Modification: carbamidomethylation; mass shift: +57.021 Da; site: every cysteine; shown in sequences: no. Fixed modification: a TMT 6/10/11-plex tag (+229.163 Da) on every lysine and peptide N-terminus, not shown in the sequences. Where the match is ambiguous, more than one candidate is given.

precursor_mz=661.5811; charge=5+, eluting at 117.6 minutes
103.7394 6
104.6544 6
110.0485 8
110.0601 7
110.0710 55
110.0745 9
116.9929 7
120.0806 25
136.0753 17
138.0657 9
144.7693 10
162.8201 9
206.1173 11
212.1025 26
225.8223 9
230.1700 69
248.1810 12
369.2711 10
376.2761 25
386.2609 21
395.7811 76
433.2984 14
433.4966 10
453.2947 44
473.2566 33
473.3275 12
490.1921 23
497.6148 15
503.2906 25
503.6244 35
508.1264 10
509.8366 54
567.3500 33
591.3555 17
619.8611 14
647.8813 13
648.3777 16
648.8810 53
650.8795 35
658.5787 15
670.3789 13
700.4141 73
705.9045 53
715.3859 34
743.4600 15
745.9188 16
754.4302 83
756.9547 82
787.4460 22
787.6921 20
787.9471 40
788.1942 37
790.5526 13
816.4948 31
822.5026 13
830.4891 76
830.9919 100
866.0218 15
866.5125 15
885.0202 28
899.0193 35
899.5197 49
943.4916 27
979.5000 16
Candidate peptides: {"QDLEIDKVLFHPNYDIN[+0.9840]GKK": "high, 95%"}
Elemental formula: C140[13C]16H247N31[15N]4O42; Monoisotopic mass: 3302.8686 Da; Error: +0.2 ppm; Explained intensity: 70%; From protein: Complement factor B (CFB, A0ABI7YSR0); Measured neutral mass: 3302.869 Da
Peaks accounted for:
110.07,H immonium
120.08,F immonium
136.08,Y immonium
212.10,PN internal
230.17,intact tag
376.28,y1
395.78,y3++
453.29,y4++
473.26,b2
490.19,PNYD internal
503.29,y9+++
503.62,y9+++ 13C
509.84,y5++
567.35,y6++
648.88,y7++
650.88,b7++
700.41,b8++
705.90,y8++
715.39,b4
745.92,y9-NH3++
754.43,y9++
756.95,b9++
790.55,y3
830.49,b10++
830.99,b10++ 13C
899.02,b11++
899.52,b11++ 13C
943.49,b6

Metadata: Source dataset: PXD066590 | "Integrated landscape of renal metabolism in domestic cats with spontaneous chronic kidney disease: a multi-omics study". The sample was prepared from Felis catus. Conditions of this sample: material: kidney medulla. The peptides result from digestion with trypsin. Measurements were performed with Orbitrap Fusion Lumos as the instrument.